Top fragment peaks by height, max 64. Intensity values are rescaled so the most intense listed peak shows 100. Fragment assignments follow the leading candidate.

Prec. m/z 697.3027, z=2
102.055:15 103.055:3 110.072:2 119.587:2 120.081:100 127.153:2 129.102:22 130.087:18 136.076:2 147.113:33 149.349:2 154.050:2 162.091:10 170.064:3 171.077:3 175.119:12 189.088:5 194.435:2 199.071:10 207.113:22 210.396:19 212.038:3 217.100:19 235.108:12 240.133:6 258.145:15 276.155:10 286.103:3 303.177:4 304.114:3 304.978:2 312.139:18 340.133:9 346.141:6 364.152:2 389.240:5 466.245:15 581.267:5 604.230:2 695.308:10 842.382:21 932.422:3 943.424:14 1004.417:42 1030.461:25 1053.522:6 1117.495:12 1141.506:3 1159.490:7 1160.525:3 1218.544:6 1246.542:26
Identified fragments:
  102.055 Imm-E
  120.081 Imm-F
  136.076 Imm-Y
  171.077 internal ST-H2O
  175.119 y1
  189.088 internal ST
  207.113 a2
  217.100 b2-H2O
  235.108 b2
  286.103 internal SES-H2O
  303.177 y2
  304.114 internal SES
  346.141 b3-H2O
  364.152 b3
  466.245 y3
  581.267 y4
  695.308 y5
  842.382 y6
  943.424 y7
  1030.461 y8
  1141.506 y9-H2O
  1159.490 y9
  1246.542 y10
Top candidate: FSESTFNDYQR
Confidence in the match: very strong, 99%
Chemical formula: C61H84N16O22
Theoretical neutral mass: 1392.5946 Da
Bonds covered: 10 of 10
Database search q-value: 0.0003
Protein's organism: Bacillus subtilis
Precursor neutral mass: 1392.591 Da
Residues whose order the peaks leave open: none

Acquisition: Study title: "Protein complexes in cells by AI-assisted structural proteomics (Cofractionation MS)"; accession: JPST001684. The sample was prepared from Bacillus subtilis subsp. subtilis str. 168. Protein digestion was performed with trypsin. The peptides were measured on Q Exactive.